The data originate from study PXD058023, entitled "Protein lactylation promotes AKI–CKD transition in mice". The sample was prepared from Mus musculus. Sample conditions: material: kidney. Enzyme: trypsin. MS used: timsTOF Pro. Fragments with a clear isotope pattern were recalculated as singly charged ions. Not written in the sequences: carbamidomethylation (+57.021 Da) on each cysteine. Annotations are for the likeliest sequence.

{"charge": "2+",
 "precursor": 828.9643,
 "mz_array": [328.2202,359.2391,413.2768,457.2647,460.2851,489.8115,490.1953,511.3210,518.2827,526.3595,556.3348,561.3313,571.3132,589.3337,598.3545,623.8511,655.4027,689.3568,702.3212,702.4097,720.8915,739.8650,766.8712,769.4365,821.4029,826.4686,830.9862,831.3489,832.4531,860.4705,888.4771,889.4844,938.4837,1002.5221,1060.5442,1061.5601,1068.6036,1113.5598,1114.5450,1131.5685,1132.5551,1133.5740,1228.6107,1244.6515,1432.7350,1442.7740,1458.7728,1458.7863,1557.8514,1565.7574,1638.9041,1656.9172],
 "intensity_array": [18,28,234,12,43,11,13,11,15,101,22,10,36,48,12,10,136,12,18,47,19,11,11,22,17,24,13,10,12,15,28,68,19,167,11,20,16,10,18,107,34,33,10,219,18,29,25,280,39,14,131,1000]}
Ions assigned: 359.2391 [y3], 413.2768 [b3], 457.2647 [int(K[hydroxyisobutyryl]LE)], 460.2851 [y4], 526.3595 [b4], 556.3348 [int(VK[hydroxyisobutyryl]LE)], 571.3132 [y5-H2O], 589.3337 [y5], 655.4027 [b5], 702.4097 [y6], 720.8915 [y12-H2O++], 769.4365 [b6], 826.4686 [b7], 888.4771 [y8], 938.4837 [b8-NH3], 1002.5221 [y9], 1068.6036 [b9], 1113.5598 [y10-H2O], 1114.5450 [y10-NH3], 1131.5685 [y10], 1244.6515 [y11], 1458.7863 [y12], 1557.8514 [y13], 1656.9172 [precursor]
Assignment: VVK[hydroxyisobutyryl]LENGEIETIAR (90%)
Modified residues: hydroxyisobutyrylation on K3
Mass error: +2.8 ppm
Backbone bonds with an ion: 11 of 13
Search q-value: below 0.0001
Source protein: Adipocyte plasma membrane-associated protein (Apmap, Q9D7N9)
Location: 120-133
Species: Mus musculus